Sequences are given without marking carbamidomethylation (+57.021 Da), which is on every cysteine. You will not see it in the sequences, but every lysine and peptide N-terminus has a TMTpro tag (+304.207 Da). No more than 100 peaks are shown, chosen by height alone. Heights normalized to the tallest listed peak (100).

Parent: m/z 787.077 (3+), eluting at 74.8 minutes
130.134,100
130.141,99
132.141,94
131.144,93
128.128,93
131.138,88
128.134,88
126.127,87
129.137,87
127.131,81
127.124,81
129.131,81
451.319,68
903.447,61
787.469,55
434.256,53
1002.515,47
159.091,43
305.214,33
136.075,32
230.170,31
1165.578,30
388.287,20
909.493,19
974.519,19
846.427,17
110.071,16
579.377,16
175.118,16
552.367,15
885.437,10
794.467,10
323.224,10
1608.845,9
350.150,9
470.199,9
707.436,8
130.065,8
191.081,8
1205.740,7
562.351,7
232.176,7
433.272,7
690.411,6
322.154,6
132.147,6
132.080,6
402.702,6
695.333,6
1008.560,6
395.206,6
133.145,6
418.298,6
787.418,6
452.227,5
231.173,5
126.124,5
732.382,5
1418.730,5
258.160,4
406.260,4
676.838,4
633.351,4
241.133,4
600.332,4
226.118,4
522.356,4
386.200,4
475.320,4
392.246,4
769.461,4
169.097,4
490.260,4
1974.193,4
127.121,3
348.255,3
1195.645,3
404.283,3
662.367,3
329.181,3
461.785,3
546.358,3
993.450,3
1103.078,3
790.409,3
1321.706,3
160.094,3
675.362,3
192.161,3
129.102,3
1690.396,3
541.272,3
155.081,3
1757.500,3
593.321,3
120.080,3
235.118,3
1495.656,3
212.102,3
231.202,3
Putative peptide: EPSGGGGGVYWVDSQQK, 99%
Chemical formula: C92[13C]14H161N23[15N]4O33
Cleavages seen: 13 of 16
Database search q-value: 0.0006
Protein match: Exosome complex component RRP40 (Exosc3, Q7TQK4)
Residues: 90-106
Order not fixed by the main ion series: P2-G4
Annotation: tag reporter 126.124 | tag reporter 126.127 | tag reporter 127.121 | tag reporter 127.124 | tag reporter 127.131 | tag reporter 128.128 | tag reporter 128.134 | tag reporter 129.131 | tag reporter 129.137 | tag reporter 130.134 | tag reporter 130.141 | tag reporter 131.138 | tag reporter 131.144 | tag reporter 132.141 | tag reporter 132.147 | tag reporter 133.145 | imm(Y) 136.075 | imm(W) 159.091 | imm(W) M+1 160.094 | intact tag 305.214 | internal YW-CO 322.154 | internal YW 350.150 | a(1) 406.260 | b(1) 434.256 | y(1) 451.319 | y(2)-NH3 562.351 | y(2) 579.377 | b(3)-H2O 600.332 | b(4) 675.362 | y(3)-NH3 690.411 | y(3) 707.436 | b(5) 732.382 | y(4) 794.467 | b(7) 846.427 | b(8)-H2O 885.437 | b(8) 903.447 | y(5) 909.493 | a(9) 974.519 | b(9) 1002.515 | y(6) 1008.560 | b(10) 1165.578

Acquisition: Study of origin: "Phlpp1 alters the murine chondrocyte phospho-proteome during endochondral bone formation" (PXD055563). The biological material was derived from Mus musculus. Sample details: material: chondrocytes; extract: total protein (unenriched); fraction: 12. Proteolytic enzyme: trypsin. The mass spectrometer used for acquisition was Orbitrap Fusion Lumos.